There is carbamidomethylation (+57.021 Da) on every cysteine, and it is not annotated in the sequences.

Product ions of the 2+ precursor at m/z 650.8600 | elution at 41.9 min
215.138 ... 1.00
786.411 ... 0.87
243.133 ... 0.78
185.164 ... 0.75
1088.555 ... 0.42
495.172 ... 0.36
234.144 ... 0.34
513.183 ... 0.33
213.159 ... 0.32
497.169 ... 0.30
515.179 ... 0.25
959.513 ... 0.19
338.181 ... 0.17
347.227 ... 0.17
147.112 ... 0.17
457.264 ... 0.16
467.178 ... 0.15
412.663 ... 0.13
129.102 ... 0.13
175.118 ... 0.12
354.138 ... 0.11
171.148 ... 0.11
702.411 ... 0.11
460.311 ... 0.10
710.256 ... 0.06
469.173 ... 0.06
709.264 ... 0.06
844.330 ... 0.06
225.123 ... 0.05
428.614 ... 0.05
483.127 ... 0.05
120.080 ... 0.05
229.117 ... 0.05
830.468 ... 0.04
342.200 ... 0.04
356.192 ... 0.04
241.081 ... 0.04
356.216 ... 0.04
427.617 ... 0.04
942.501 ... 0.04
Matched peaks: 147.112 -> y1, 234.144 -> y2, 347.227 -> y3, 460.311 -> y4, 702.411 -> y6, 830.468 -> y7, 959.513 -> y8, 1088.555 -> y9, 213.159 -> b2, 342.200 -> b3, 129.102 -> y1-18, 185.164 -> a2, 356.192 -> internal-NQL
Match: VLEEQNQLLSK (prob. 99%)
Modifications: none | Calculated monoisotopic mass: 1299.7034 Da | Backbone bonds with an ion: 8 of 10 | From protein: Nitrogen permease regulator 2 (NPR2, P39923) | Position in protein: 117-127 | Organism: Saccharomyces cerevisiae

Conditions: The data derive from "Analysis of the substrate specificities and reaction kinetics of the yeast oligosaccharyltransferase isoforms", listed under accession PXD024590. The specimen is from Saccharomyces cerevisiae. The sample: strain: BY4742 derivative; material: purified oligosaccharyltransferase complex; genotype: OST3 complex only (ost6 deletion, OST3 overexpression, OST4-1D4 tag); extract: tryptic peptides, EndoH deglycosylated. Digested with trypsin. Mass spectrometer: Q Exactive. Fragmentation method: HCD.